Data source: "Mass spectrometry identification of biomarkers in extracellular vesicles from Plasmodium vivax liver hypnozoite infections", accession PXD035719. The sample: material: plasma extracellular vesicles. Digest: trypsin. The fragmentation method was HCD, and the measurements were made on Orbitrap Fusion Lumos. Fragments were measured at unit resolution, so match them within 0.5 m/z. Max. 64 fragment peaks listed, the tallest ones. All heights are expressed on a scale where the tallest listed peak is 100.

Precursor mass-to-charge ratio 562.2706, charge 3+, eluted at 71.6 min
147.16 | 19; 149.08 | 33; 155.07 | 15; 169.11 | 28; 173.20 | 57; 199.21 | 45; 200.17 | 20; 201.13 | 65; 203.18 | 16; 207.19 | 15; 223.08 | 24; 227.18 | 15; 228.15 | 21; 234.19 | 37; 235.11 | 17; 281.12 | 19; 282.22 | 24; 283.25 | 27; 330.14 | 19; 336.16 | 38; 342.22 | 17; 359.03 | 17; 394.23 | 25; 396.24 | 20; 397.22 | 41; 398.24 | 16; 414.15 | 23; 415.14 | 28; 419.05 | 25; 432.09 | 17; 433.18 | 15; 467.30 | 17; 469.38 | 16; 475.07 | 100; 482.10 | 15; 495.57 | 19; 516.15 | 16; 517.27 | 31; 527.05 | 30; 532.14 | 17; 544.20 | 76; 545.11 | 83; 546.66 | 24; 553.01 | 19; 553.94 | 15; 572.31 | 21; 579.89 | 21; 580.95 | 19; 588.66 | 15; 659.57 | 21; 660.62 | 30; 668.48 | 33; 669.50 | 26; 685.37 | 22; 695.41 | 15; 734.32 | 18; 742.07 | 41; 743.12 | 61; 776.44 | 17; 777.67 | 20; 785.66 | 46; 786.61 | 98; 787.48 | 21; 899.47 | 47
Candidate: LSFW(diox)GEHTGQLYSK [strong]
PTMs: dioxidation on W4; Molecular formula: C77H109N19O24; Theoretical neutral mass: 1683.7893 Da; Error: +0.4 ppm; Intensity explained: 27%; Bonds covered: 9 of 13; Observed mass: 1683.790 Da
Assignments:
147.16 | 19 y1+; 149.08 | 33 n/a; 155.07 | 15 n/a; 169.11 | 28 n/a; 173.20 | 57 a2+; 199.21 | 45 y3++; 200.17 | 20 n/a; 201.13 | 65 b2+; 203.18 | 16 n/a; 207.19 | 15 n/a; 223.08 | 24 n/a; 227.18 | 15 n/a; 228.15 | 21 n/a; 234.19 | 37 y2+; 235.11 | 17 n/a; 281.12 | 19 n/a; 282.22 | 24 n/a; 283.25 | 27 n/a; 330.14 | 19 b3-H2O+; 336.16 | 38 n/a; 342.22 | 17 n/a; 359.03 | 17 n/a; 394.23 | 25 n/a; 396.24 | 20 n/a; 397.22 | 41 y3+; 398.24 | 16 n/a; 414.15 | 23 n/a; 415.14 | 28 n/a; 419.05 | 25 n/a; 432.09 | 17 n/a; 433.18 | 15 n/a; 467.30 | 17 y8++; 469.38 | 16 n/a; 475.07 | 100 n/a; 482.10 | 15 n/a; 495.57 | 19 n/a; 516.15 | 16 n/a; 517.27 | 31 n/a; 527.05 | 30 n/a; 532.14 | 17 y9++; 544.20 | 76 n/a; 545.11 | 83 n/a; 546.66 | 24 n/a; 553.01 | 19 n/a; 553.94 | 15 n/a; 572.31 | 21 n/a; 579.89 | 21 n/a; 580.95 | 19 n/a; 588.66 | 15 b10++; 659.57 | 21 n/a; 660.62 | 30 n/a; 668.48 | 33 n/a; 669.50 | 26 n/a; 685.37 | 22 n/a; 695.41 | 15 y6+; 734.32 | 18 n/a; 742.07 | 41 n/a; 743.12 | 61 y12++; 776.44 | 17 n/a; 777.67 | 20 n/a; 785.66 | 46 n/a; 786.61 | 98 y13++; 787.48 | 21 n/a; 899.47 | 47 n/a